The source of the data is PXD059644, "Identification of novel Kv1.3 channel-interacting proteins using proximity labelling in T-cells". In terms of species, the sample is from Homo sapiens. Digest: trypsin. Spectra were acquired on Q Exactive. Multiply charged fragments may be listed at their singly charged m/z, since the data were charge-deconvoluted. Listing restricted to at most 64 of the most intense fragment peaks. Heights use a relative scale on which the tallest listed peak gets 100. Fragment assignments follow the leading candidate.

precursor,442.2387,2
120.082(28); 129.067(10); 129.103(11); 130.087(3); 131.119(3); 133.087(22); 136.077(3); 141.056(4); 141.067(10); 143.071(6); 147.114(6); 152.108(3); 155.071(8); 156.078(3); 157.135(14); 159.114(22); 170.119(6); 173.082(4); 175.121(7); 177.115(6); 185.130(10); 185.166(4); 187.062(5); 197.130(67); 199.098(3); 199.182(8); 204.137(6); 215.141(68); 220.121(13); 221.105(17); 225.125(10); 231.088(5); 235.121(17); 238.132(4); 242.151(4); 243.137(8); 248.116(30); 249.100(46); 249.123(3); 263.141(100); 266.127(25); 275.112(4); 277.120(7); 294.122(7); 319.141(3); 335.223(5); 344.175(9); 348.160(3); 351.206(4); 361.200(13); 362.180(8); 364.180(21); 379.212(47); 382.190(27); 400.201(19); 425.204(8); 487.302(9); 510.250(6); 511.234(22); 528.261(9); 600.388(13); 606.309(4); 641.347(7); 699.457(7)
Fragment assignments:
- F immonium, 120.08
- a2, 215.14
- b2-H2O, 225.13
- b2, 243.14
- y2, 263.14
- LQH internal, 379.21
- y3-H2O, 382.19
- y3, 400.20
- y4-H2O, 510.25
- y4-NH3, 511.23
- y4, 528.26
- y5, 641.35
Match: ELLQHPF
ID confidence: firm
Modified residues: none
Error: +3.3 ppm
Intensity explained: 39%
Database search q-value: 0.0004
Neutral mass: 882.463 Da
Peptide ends: one end was not made by the enzyme
Order not shown by the fragments: E1-L2, P6-F7